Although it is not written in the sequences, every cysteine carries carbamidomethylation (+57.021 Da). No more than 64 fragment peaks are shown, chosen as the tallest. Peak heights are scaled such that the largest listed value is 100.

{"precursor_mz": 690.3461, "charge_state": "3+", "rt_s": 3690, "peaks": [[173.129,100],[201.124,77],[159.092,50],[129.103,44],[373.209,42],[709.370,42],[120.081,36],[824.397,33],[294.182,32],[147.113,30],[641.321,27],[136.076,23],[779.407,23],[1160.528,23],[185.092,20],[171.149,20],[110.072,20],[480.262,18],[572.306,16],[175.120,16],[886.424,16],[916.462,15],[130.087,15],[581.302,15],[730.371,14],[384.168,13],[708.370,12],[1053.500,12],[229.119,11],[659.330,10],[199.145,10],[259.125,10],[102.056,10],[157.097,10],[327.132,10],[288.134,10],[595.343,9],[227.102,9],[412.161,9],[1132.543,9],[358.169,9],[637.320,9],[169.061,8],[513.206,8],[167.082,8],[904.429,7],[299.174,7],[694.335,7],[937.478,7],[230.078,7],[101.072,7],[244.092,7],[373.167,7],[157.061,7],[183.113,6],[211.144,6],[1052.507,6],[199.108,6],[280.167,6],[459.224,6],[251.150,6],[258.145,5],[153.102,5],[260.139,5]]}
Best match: KNDTLSASSLDLDGATWFK [0.99]
Modifications: none; Chemical formula: C91H141N23O32; Matched intensity: 45%; Backbone bonds with an ion: 14 of 18; Precursor neutral mass: 2068.016 Da; Residues whose order the peaks leave open: K1-D3, G14-A15
Peak labels: [(147.113, "y(1) +K"), (294.182, "y(2) +F"), (480.262, "y(3) +W"), (581.302, "y(4) +T"), (709.370, "y(6) +GA"), (824.397, "y(7) +D"), (937.478, "y(8) +L"), (1052.507, "y(9) +D"), (358.169, "b(3) +KND"), (459.224, "b(4) +T"), (572.306, "b(5) +L"), (659.330, "b(6) +S"), (730.371, "b(7) +A"), (904.429, "b(9) +SS"), (1132.543, "b(11) +LD"), (129.103, "y(1)-H2O"), (130.087, "y(1)-NH3"), (641.321, "b(6)-H2O"), (886.424, "b(9)-H2O"), (244.092, "internal DGA"), (373.209, "internal TLSA"), (120.081, "F immonium"), (159.092, "W immonium")]

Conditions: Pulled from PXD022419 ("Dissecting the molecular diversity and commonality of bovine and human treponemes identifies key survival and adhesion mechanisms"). Sample details: material: cell pellet. Enzyme used for proteolysis: trypsin. Data acquired on Q Exactive.